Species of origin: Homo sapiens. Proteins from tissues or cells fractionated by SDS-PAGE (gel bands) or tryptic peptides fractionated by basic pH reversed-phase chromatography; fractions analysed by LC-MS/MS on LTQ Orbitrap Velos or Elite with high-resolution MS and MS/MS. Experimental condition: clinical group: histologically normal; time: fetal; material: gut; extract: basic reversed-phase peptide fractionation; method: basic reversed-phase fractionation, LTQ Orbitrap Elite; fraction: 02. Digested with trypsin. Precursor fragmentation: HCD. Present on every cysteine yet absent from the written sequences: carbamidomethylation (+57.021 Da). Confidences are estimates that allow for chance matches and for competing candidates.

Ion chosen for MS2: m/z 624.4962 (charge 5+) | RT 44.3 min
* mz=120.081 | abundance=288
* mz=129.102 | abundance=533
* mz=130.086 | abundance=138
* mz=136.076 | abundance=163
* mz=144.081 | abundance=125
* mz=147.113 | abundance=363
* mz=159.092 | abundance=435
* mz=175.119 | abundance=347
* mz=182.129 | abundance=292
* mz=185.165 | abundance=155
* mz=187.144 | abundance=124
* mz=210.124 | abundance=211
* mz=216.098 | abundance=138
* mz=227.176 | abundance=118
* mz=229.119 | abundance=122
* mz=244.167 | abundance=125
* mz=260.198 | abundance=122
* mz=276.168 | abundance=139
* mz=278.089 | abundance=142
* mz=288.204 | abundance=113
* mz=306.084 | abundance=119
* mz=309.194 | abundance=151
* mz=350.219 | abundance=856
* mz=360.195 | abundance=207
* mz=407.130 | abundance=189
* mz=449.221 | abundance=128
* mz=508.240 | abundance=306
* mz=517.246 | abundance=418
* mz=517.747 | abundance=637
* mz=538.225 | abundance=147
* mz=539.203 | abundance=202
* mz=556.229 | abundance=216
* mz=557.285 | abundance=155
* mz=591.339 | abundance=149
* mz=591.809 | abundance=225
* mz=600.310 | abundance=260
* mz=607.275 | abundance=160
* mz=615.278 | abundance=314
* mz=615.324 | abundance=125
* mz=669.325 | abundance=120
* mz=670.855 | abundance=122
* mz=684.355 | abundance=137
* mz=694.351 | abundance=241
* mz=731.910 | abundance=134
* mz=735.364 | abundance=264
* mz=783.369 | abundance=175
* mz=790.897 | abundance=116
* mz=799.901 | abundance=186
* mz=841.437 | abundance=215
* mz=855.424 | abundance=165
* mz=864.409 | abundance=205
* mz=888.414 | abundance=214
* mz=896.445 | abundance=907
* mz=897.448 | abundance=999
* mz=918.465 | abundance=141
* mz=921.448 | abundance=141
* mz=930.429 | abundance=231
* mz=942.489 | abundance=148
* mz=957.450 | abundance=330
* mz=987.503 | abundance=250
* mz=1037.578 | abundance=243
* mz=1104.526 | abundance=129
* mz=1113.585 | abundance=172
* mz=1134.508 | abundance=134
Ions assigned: [(120.08, "immonium F"), (136.08, "immonium Y"), (159.09, "immonium W"), (175.12, "y1"), (187.14, "a2"), (276.17, "y2"), (508.24, "b10-NH3^2+"), (557.29, "y9^2+"), (600.31, "b5"), (607.28, "y5"), (670.86, "y11^2+"), (735.36, "y6"), (790.90, "y13-H2O^2+"), (799.90, "y13^2+"), (864.41, "y14^2+"), (957.45, "y15^2+")]
Suggested sequence: TIRDNFGGGNTAWEEENLSKYKDSETR picked at isotope +1
Confidence: 0.85
Also possible: none close
Mods: none; Formula: C132H201N39O49; Explained intensity: 24%; Cleavages seen: 10 of 26; Neutral mass: 3117.445 Da (M+1 peak); Order not shown by the fragments: T1-N5, F6-A12, N17-L18, S19-Y21, D23-E25